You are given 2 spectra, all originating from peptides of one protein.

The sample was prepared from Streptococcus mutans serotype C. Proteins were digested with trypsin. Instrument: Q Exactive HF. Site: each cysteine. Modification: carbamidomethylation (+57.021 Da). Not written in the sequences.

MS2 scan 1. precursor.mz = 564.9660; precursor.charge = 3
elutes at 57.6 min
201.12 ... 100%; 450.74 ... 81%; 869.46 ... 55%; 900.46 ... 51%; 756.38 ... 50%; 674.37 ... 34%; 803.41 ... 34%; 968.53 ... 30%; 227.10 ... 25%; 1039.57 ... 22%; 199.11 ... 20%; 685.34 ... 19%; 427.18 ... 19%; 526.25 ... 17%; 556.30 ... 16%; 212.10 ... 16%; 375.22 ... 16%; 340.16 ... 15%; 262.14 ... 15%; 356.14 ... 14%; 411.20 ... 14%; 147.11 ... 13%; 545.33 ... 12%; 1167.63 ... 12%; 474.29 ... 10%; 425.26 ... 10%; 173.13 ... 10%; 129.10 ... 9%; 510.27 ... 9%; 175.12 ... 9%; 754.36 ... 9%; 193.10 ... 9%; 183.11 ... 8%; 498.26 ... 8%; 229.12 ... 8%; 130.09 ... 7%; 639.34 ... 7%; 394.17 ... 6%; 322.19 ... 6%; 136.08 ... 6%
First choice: LSNPNQAVIAEMHIR
Confidence: 0.99
Annotation: {"a2": 173.13, "y1": 175.12, "b2-H2O": 183.11, "b2": 201.12, "int. NP": 212.10, "int. PNQ": 340.16, "int. PNQA": 411.20, "y3": 425.26, "int. PNQAV": 510.27, "y4": 556.30, "y5": 685.34, "y6": 756.38, "y7": 869.46, "y8": 968.53, "y9": 1039.57, "y10": 1167.63}
Another precursor seems to contribute: DLPEEAVLDK, 2+, precursor 564.79. Ions: y1 147.11, b2 229.12, y2 262.14, y3 375.22, y4 474.29, y5 545.33, y6 674.37, b7 754.36, y7 803.41, y8 900.46

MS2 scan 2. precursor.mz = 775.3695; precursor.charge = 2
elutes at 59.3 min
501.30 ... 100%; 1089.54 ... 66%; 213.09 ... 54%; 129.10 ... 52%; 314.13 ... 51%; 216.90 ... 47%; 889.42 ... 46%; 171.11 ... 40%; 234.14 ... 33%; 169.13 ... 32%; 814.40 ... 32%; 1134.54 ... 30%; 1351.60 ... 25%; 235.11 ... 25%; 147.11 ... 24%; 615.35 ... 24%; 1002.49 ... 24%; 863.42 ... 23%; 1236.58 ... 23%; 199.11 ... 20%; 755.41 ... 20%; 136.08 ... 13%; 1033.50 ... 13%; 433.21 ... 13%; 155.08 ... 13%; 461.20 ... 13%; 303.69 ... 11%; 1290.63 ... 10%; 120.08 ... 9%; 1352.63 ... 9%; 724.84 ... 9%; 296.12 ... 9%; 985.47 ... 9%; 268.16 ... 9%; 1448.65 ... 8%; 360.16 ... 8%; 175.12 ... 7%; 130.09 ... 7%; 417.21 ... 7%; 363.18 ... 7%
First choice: TPDFSINCNPGLSK
Confidence: 0.99
Annotation: {"F immonium": 120.08, "y1-H2O": 129.10, "y1-NH3": 130.09, "y1": 147.11, "int. PG": 155.08, "a2": 171.11, "b2": 199.11, "int. PD": 213.09, "y2": 234.14, "int. FS": 235.11, "int. PGL": 268.16, "b3-H2O": 296.12, "b3": 314.13, "int. PDF": 360.16, "b4": 461.20, "y5": 501.30, "y6": 615.35, "y13^2+": 724.84, "y8": 889.42, "y9-NH3": 985.47, "y9": 1002.49, "y10": 1089.54, "y11": 1236.58}

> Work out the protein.
pullulanase (pulA, A0AAX1K2T8).

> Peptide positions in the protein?
TPDFSINCNPGLSK (71-84), LSNPNQAVIAEMHIR (263-277).

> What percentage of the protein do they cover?
The covered part amounts to 29 of 771 residues (4%).